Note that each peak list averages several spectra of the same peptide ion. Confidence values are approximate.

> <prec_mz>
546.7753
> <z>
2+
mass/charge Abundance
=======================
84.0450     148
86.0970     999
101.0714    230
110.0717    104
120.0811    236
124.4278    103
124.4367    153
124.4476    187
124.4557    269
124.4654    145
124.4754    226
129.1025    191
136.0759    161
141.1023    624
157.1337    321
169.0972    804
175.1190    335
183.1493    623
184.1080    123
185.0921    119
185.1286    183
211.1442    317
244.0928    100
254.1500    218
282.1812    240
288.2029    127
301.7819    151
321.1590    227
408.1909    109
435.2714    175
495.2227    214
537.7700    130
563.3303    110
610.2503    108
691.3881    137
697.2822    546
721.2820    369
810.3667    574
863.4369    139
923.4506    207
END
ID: QTGDQQFIR
Match probability: 99%
Runners-up: none
Formula: C46H73N15O16
Explained intensity: 26%
Cleavages seen: 6 of 8
Protein match: Thiamine kinase (thiK, P75948)
Position in protein: 253-261
Species: Escherichia coli
Residues whose order the peaks leave open: Q1-T2, G3-D4
Fragment matches:
| m/z | ion |
|---|---|
| 84.0450 | Imm-Q-NH3 |
| 86.0970 | Imm-L/I |
| 101.0714 | a1 |
| 120.0811 | Imm-F |
| 175.1190 | y1 |
| 288.2029 | y2 |
| 435.2714 | y3 |
| 537.7700 | precursor-H2O^2+ |
| 563.3303 | y4 |
| 691.3881 | y5 |
| 863.4369 | y7 |

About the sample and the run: The specimen is from Escherichia coli. For these spectra the fragmentation method was HCD.